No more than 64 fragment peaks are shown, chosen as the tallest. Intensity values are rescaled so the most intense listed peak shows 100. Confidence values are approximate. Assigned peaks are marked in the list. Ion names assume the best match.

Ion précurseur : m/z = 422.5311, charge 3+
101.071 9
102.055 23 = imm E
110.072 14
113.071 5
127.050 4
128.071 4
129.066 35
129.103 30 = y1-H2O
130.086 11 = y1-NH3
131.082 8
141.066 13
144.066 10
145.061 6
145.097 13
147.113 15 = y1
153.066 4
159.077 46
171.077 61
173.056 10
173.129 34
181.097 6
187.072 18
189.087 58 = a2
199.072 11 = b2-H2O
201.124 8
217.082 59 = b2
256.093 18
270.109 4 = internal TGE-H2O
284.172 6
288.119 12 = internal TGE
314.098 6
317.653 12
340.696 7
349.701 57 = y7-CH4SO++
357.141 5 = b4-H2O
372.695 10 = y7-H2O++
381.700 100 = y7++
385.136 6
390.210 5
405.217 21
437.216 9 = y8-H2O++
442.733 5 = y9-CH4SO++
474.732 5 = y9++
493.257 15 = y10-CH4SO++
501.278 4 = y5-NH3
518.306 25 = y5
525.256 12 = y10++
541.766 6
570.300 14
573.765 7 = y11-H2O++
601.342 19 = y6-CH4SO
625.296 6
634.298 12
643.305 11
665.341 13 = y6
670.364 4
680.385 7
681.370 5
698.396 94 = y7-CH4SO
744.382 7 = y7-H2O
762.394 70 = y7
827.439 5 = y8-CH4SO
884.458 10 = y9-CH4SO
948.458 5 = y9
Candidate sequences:
1. TDTGEPM(ox)GRGTK | 99%
Error: -0.2 ppm
Bond coverage: 6 of 11
Protein match: Heat shock protein HSP 90-alpha (HSP90AA1, P07900)
Residues the ladder does not order: T1-D2, G4-E5, G8-T11

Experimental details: The sample under study is from Homo sapiens. The sample: material: T lymphocyte nuclei; silac mix: resting vs IL-2 stimulated 5 min. The digest was prepared with trypsin. The fragmentation method was HCD.